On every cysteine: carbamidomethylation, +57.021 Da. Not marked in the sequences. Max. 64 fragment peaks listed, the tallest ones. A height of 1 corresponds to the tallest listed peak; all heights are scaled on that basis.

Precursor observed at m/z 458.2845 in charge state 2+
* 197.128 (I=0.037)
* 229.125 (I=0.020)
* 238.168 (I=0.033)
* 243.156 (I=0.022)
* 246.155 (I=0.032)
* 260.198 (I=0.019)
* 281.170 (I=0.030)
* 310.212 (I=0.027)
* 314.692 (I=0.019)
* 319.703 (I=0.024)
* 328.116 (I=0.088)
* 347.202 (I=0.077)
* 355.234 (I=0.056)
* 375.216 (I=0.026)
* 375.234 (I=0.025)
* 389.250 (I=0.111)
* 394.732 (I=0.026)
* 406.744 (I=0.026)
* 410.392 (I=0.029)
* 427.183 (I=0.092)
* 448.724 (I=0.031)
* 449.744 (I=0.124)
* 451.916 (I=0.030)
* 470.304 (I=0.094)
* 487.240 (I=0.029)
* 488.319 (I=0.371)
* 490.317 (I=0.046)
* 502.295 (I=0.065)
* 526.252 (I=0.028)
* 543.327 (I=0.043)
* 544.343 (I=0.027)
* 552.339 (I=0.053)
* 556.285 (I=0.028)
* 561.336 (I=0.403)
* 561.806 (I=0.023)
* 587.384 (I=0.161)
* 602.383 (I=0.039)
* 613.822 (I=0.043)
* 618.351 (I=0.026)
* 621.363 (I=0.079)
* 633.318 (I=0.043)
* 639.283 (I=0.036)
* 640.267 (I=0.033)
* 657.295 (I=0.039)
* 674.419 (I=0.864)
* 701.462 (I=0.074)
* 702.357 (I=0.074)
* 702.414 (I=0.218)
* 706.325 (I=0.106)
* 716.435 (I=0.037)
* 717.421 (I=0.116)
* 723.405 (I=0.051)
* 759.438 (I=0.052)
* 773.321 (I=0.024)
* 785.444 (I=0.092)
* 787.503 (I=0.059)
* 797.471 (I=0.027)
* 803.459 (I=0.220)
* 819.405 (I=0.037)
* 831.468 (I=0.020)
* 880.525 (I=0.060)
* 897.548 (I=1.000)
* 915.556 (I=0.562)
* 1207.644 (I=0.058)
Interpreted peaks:
- y2, 246.155
- y3, 347.202
- y4, 561.336
- y4 2+, 281.170
- y5, 674.419
- y6, 787.503
- b3, 355.234
- y4-H2O, 543.327
- b4-NH3, 552.339
- parent, 915.556
Candidates:
#1 QIIK[hydroxyisobutyryl]TAR (0.85)
Elemental formula: C40H74N12O12
Theoretical neutral mass: 914.5549 Da
Share of listed intensity explained: 34%
Bonds covered: 5 of 6
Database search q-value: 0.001
Observed mass: 914.554 Da
Residues the ladder does not order: A6-R7

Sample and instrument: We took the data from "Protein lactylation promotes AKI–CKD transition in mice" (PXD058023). The biological source of the sample is Mus musculus. Conditions of this sample: material: kidney. Protease for the digest: trypsin. Measurements were performed with timsTOF Pro as the instrument. Where isotope peaks gave a fragment's charge, it was converted to its singly charged m/z.